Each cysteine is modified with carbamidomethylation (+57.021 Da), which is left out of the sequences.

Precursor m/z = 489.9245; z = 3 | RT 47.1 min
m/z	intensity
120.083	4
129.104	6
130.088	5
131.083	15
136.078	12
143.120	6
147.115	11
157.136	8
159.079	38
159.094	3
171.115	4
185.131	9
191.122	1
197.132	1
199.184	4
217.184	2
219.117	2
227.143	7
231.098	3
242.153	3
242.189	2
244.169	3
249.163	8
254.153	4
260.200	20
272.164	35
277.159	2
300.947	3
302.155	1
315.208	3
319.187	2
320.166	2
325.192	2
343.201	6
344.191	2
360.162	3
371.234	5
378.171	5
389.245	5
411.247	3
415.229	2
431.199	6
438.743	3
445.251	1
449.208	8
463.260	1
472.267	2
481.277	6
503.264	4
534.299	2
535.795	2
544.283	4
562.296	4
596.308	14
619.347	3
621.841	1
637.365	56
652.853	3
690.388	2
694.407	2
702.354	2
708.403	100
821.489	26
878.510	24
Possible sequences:
1) YLWEYVEGRPR (prob. 90%)
Modified residues: none
Calculated monoisotopic mass: 1466.7306 Da
Precursor error: +14.3 ppm
Explained intensity: 10%
Backbone bonds with an ion: 4 of 10
Source protein: DNA-3-methyladenine glycosylase (BTBSAS_110034, A0A1D2JX38)
Location: 108-118
Neutral mass: 1466.752 Da
Peak assignments: immonium Y (136.078); immonium W (159.094); a2 (249.163); b2 (277.159); y3-NH3 (411.247); y7++ (438.743); y8++ (503.264); y9++ (596.308); y10++ (652.853)

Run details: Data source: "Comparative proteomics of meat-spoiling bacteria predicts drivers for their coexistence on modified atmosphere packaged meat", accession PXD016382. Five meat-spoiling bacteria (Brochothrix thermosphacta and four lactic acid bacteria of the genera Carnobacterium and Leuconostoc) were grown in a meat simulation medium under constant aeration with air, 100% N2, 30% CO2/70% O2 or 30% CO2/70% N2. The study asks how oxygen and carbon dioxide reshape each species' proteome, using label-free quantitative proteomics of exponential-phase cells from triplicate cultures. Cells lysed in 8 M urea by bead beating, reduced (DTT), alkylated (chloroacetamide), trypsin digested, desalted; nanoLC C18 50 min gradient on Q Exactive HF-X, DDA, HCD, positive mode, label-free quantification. Sample conditions: material: bacterial cells; medium: meat simulation medium; time: exponential growth phase. Digestion protease: trypsin. Which instrument and fragmentation? Q Exactive HF-X and HCD.